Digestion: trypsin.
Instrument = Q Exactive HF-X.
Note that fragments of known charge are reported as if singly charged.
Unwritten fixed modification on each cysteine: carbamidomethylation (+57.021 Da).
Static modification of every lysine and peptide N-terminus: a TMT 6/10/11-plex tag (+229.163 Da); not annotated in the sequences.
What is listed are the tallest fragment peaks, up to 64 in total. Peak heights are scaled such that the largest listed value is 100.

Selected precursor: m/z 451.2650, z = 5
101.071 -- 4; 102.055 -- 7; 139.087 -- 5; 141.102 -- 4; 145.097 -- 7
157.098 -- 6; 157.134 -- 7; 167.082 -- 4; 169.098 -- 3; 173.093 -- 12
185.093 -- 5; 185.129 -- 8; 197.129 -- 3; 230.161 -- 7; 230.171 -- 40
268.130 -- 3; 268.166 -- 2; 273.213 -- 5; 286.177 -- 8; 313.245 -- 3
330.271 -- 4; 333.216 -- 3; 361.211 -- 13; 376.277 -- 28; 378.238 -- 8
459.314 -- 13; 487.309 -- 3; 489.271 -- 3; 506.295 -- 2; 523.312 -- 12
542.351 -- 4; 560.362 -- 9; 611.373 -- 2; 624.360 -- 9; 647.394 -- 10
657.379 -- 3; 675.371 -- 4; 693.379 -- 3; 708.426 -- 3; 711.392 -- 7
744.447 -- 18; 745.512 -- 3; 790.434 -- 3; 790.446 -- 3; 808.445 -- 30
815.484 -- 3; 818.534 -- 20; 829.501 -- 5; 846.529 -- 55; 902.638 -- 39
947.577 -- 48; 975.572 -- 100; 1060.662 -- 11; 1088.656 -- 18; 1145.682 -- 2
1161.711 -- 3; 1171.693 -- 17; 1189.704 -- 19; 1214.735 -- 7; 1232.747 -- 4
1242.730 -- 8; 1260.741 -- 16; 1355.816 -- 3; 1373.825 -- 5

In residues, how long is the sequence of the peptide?
Residues: 14.

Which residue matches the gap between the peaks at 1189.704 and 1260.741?
Observed difference: 71.037. Matching residue: alanine (A). Residue mass: 71.037.

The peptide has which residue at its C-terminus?
Lysine [K].

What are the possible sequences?
MQKEITALAPSTM[Oxidation]K
Probability: 99%

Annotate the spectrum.
376.277: y(1)+ | 523.312: y(2)+ | 624.360: y(3)+ | 711.392: y(4)+ | 808.445: y(5)+ | 361.211: b(1)+ | 489.271: b(2)+ | 846.529: b(3)+ | 975.572: b(4)+ | 1088.656: b(5)+ | 1189.704: b(6)+ | 1260.741: b(7)+ | 1373.825: b(8)+ | 459.314: y(2)-CH4SO+ | 560.362: y(3)-CH4SO+ | 647.394: y(4)-CH4SO+ | 693.379: y(4)-H2O+ | 744.447: y(5)-CH4SO+ | 790.434: y(5)-H2O+ | 815.484: y(6)-CH4SO+ | 829.501: b(3)-NH3+ | 1171.693: b(6)-H2O+ | 1242.730: b(7)-H2O+ | 1355.816: b(8)-H2O+ | 333.216: a(1)+ | 818.534: a(3)+ | 947.577: a(4)+ | 1060.662: a(5)+ | 1161.711: a(6)+ | 1232.747: a(7)+ | 141.102: int. AP-CO | 145.097: int. TA-CO | 157.098: int. PS-CO | 157.134: int. AL-CO | 167.082: int. PS-H2O | 169.098: int. AP | 173.093: int. TA | 185.093: int. PS | 185.129: int. AL | 268.166: int. ITA-H2O | 286.177: int. ITA | 487.309: int. KE | 101.071: Q immonium | 102.055: E immonium | 230.171: intact tag

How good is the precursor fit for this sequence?
Compared with the calculated m/z (451.2650), the error amounts to -0.1 ppm.

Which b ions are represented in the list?
b1, b2, b3, b4, b5, b6, b7 and b8.

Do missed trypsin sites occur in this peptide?
1, after K3.

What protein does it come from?
Actin, cytoplasmic 2 (ACTG1, P63261), residues 313 to 326 (other genes whose proteins hold it: 5).